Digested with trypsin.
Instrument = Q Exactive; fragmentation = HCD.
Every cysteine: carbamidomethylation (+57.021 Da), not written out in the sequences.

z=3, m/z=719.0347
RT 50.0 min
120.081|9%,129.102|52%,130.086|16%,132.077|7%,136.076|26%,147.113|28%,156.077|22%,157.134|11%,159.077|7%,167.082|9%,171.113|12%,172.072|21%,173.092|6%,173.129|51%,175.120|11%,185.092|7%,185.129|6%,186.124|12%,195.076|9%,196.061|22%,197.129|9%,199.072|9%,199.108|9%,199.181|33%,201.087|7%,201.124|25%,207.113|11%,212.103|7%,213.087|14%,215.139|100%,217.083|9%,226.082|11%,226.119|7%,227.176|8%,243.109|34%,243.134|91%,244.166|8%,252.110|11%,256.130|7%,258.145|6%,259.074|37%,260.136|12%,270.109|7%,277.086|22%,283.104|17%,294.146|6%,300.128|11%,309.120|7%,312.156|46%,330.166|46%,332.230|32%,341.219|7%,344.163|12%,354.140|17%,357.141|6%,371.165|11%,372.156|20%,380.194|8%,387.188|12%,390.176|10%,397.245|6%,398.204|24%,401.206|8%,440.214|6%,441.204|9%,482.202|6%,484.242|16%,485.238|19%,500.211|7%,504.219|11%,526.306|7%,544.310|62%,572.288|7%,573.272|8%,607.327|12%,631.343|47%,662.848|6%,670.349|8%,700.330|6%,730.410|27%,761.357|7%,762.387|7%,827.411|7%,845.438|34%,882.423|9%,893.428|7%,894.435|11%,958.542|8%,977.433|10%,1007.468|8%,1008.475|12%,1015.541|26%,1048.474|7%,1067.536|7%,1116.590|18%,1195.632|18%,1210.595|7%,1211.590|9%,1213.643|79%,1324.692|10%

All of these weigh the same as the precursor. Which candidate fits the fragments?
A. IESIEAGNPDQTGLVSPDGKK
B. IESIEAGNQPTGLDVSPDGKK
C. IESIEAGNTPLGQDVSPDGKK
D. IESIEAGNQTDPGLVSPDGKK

B
b and y ions that find a matching peak: 8 for A, 13 for B, 9 for C and 10 for D.

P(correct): 0.99
Fragment annotation: {"147.113": "y1", "332.230": "y3", "544.310": "y5", "631.343": "y6", "730.410": "y7", "845.438": "y8", "1015.541": "y10", "1116.590": "y11", "1213.643": "y12", "607.327": "y12 2+", "243.134": "b2", "330.166": "b3", "572.288": "b5", "129.102": "y1-H2O", "130.086": "y1-NH3", "1195.632": "y12-H2O", "662.848": "y13-NH3 2+", "312.156": "b3-H2O", "215.139": "a2", "159.077": "internal TG", "167.082": "internal SP-H2O", "171.113": "internal GL", "172.072": "internal GN", "173.092": "internal EA-CO", "173.129": "internal SI-CO", "185.092": "internal SP", "186.124": "internal GK", "199.072": "internal ES-H2O", "199.108": "internal PT", "201.087": "internal EA", "201.124": "internal SI", "213.087": "internal PD", "217.083": "internal ES", "226.119": "internal QP", "243.109": "internal NQ", "256.130": "internal PTG", "270.109": "internal PDG", "300.128": "internal GNQ", "357.141": "internal SPDG", "371.165": "internal AGNQ", "387.188": "internal TGLD", "398.204": "internal PDGK", "401.206": "internal SIEA", "484.242": "internal PTGLD"}